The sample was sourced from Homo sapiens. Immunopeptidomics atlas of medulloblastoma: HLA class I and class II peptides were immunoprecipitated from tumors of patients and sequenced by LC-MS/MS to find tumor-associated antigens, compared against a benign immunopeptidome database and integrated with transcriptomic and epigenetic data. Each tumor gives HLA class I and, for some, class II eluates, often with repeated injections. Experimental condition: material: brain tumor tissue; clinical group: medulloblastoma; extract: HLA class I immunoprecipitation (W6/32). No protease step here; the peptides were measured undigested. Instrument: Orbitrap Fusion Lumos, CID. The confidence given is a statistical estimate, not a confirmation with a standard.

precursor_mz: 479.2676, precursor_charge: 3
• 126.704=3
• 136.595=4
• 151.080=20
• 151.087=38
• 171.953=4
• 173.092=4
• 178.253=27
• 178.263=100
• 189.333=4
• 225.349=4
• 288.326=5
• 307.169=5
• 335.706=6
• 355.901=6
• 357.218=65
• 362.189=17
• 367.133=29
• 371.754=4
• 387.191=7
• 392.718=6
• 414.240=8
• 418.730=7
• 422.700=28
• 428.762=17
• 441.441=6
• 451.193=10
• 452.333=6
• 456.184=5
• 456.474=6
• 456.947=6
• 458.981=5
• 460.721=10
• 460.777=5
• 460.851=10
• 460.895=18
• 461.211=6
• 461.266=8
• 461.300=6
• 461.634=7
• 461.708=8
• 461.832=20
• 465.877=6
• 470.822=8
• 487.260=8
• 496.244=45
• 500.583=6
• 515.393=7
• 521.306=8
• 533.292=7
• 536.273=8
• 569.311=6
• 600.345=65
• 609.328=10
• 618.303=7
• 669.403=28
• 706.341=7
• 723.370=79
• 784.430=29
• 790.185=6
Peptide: RTTQIINITM[Oxidation]TK
Conf.: 0.99
Formula: C60H110N18O20S; Calculated monoisotopic mass: 1434.7864 Da; Mass error: -3.8 ppm; Explained intensity: 35%; Bonds covered: 6 of 11; From protein: Nuclear mitotic apparatus protein 1 (NUMA1, Q14980); Observed mass: 1434.781 Da; Order not shown by the fragments: R1-Q4, M10-K12
Peaks accounted for: 357.218 = b6^2, 362.189 = y6^2, 414.240 = b7^2, 418.730 = y7^2, 487.260 = b4, 496.244 = y4, 521.306 = b9^2, 600.345 = b5, 609.328 = y5, 706.341 = y6-NH3, 723.370 = y6